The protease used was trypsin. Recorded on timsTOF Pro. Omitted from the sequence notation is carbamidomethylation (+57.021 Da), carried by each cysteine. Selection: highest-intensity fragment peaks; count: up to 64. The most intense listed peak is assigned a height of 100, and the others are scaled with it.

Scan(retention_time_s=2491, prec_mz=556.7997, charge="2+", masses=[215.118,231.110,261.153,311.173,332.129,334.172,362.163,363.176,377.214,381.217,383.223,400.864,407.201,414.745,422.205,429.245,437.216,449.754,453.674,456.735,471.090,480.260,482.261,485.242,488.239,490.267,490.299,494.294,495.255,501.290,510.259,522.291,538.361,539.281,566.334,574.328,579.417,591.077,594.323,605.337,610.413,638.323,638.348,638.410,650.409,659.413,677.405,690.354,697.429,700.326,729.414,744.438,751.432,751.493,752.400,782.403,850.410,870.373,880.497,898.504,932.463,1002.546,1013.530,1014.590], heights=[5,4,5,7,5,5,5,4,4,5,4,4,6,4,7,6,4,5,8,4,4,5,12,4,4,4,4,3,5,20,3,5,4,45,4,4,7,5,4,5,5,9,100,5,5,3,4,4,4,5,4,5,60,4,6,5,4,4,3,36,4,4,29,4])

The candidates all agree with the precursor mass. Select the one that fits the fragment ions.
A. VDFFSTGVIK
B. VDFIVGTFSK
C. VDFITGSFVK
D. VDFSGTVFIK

Option B. The number of matched b and y ions is 4 for A, 9 for B, 5 for C and 4 for D.

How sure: 99%
Annotated peaks: 334.172: a3, 381.217: y3, 449.754: y8 2+, 482.261: y4, 539.281: y5, 574.328: b5, 638.348: y6, 751.432: y7, 880.497: y8-H2O, 898.504: y8, 1013.530: y9